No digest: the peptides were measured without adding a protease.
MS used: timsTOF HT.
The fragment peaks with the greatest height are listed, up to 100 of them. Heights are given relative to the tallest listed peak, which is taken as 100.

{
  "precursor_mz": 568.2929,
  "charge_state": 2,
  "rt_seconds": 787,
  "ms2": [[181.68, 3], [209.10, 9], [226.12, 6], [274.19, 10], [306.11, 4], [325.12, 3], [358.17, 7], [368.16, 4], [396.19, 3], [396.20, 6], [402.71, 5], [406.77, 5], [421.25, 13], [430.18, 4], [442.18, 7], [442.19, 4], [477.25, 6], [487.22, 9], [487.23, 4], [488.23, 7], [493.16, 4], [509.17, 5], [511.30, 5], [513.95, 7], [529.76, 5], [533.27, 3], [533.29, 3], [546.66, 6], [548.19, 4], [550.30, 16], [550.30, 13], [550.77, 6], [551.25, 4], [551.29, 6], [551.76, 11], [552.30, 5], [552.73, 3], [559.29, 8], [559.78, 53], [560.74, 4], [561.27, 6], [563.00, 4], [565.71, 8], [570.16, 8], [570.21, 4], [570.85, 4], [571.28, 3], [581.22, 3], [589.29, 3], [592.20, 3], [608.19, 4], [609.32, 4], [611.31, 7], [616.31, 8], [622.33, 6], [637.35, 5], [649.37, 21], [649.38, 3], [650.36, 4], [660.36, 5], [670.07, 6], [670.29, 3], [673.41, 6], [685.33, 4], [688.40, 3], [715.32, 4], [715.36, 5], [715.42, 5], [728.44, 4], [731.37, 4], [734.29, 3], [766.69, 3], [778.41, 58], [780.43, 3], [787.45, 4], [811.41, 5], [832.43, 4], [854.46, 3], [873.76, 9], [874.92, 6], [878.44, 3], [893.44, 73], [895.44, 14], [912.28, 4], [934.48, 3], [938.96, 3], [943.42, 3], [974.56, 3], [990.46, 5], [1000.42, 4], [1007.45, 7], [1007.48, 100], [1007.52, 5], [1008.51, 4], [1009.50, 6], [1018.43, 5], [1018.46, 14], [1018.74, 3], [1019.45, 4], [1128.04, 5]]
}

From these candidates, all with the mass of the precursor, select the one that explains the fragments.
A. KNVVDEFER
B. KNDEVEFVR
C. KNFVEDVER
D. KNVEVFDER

B: KNDEVEFVR. Matches among the b and y ions: 3 for A, 10 for B, 3 for C and 3 for D.

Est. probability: 99%
Peak labels:
226.12 → b2-NH3
274.19 → y2
358.17 → b3
421.25 → y3
487.22 → b4
533.27 → y4-NH3
550.30 → y4
559.29 → precursor-H2O^2+
559.78 → precursor-NH3^2+
649.37 → y5
715.32 → b6
778.41 → y6
893.44 → y7
990.46 → y8-NH3
1007.48 → y8